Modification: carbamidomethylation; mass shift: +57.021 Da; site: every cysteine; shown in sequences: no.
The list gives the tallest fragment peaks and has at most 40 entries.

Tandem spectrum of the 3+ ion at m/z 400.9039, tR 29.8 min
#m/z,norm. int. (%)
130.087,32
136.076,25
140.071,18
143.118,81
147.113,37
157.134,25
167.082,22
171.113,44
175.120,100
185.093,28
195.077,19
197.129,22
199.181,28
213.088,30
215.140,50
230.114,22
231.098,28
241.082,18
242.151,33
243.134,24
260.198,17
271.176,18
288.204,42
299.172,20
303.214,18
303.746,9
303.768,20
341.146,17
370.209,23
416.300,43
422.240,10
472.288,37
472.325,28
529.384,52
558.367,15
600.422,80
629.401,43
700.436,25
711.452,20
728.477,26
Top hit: LEETQALLRK (0.99)
Mods: none
Formula: C52H93N15O17
Calculated monoisotopic mass: 1199.6874 Da
Intensity explained: 31%
Cleavages seen: 7 of 9
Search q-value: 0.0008
Residues the ladder does not order: L1-E2, E3-T4
Labelled peaks: y1+ 147.113 | y2+ 303.214 | y3+ 416.300 | y4+ 529.384 | y5+ 600.422 | y6+ 728.477 | b2+ 243.134 | y1-NH3+ 130.087 | y6-NH3+ 711.452 | a2+ 215.140

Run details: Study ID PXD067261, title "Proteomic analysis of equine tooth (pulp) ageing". Species of origin: Equus caballus. The sample: material: dental pulp of cheek tooth; extract: guanidine hydrochloride extract. Cleavage enzyme: trypsin. The instrument in this experiment was Q Exactive HF.